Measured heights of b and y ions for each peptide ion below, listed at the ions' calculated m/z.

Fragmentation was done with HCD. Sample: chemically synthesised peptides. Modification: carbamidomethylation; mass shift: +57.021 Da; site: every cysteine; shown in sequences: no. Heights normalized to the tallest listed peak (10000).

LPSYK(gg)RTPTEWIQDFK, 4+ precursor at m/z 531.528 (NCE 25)
<peaks>
	mz: 147.113, int: 700 "y1"
	mz: 211.144, int: 400 "b2"
	mz: 269.137, int: 400 "y4^2+"
	mz: 294.181, int: 2500 "y2"
	mz: 298.176, int: 200 "b3"
	mz: 325.679, int: 900 "y5^2+"
	mz: 409.208, int: 1200 "y3"
	mz: 418.719, int: 800 "y6^2+"
	mz: 429.895, int: 200 "b10^3+"
	mz: 480.767, int: 200 "b7^2+"
	mz: 491.921, int: 1400 "b11^3+"
	mz: 537.267, int: 8398 "y4"
	mz: 579.817, int: 1200 "b9^2+"
	mz: 609.313, int: 400 "y13^3+"
	mz: 638.323, int: 300 "y14^3+"
	mz: 644.338, int: 6602 "b10^2+"
	mz: 650.351, int: 4199 "y5"
	mz: 670.674, int: 1500 "y15^3+"
	mz: 737.378, int: 10000 "b11^2+"
	mz: 793.920, int: 800 "b12^2+"
	mz: 836.430, int: 1500 "y6"
	mz: 960.526, int: 200 "b7"
	mz: 1264.621, int: 100 "y10"
</peaks>

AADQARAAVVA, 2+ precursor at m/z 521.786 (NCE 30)
<peaks>
	mz: 143.081, int: 600 "b2"
	mz: 189.123, int: 3000 "y2"
	mz: 258.108, int: 200 "b3"
	mz: 307.156, int: 100 "b6^2+"
	mz: 342.675, int: 500 "b7^2+"
	mz: 378.193, int: 1801 "b8^2+"
	mz: 427.728, int: 1100 "b9^2+"
	mz: 586.367, int: 200 "y6"
	mz: 613.305, int: 500 "b6"
	mz: 657.404, int: 400 "y7"
	mz: 684.342, int: 600 "b7"
	mz: 755.379, int: 3101 "b8"
	mz: 785.463, int: 200 "y8"
	mz: 854.448, int: 10000 "b9"
	mz: 900.490, int: 600 "y9"
	mz: 953.516, int: 500 "b10"
</peaks>

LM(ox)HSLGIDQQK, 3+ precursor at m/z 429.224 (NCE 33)
<peaks>
	mz: 147.113, int: 1700 "y1"
	mz: 199.596, int: 200 "b3^2+"
	mz: 243.112, int: 600 "b4^2+"
	mz: 259.632, int: 100 "y4^2+"
	mz: 275.171, int: 2100 "y2"
	mz: 316.174, int: 400 "y5^2+"
	mz: 328.165, int: 200 "b6^2+"
	mz: 398.186, int: 1899 "b3"
	mz: 403.230, int: 1400 "y3"
	mz: 442.221, int: 200 "b8^2+"
	mz: 485.218, int: 2800 "b4"
	mz: 513.272, int: 300 "y9^2+"
	mz: 518.257, int: 10000 "y4"
	mz: 586.790, int: 400 "y10^2+"
	mz: 598.302, int: 400 "b5"
	mz: 631.341, int: 1200 "y5"
	mz: 655.323, int: 3101 "b6"
	mz: 688.362, int: 4399 "y6"
	mz: 768.407, int: 200 "b7"
	mz: 801.446, int: 400 "y7"
	mz: 883.434, int: 100 "b8"
	mz: 888.479, int: 700 "y8"
</peaks>

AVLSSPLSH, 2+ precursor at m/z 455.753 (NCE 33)
<peaks>
	mz: 156.077, int: 9302 "y1"
	mz: 171.113, int: 8999 "b2"
	mz: 227.126, int: 500 "y4^2+"
	mz: 243.109, int: 9800 "y2"
	mz: 270.642, int: 300 "y5^2+"
	mz: 284.197, int: 900 "b3"
	mz: 356.193, int: 900 "y3"
	mz: 371.229, int: 200 "b4"
	mz: 453.246, int: 10000 "y4"
	mz: 540.278, int: 4500 "y5"
	mz: 627.310, int: 6699 "y6"
	mz: 740.394, int: 6699 "y7"
</peaks>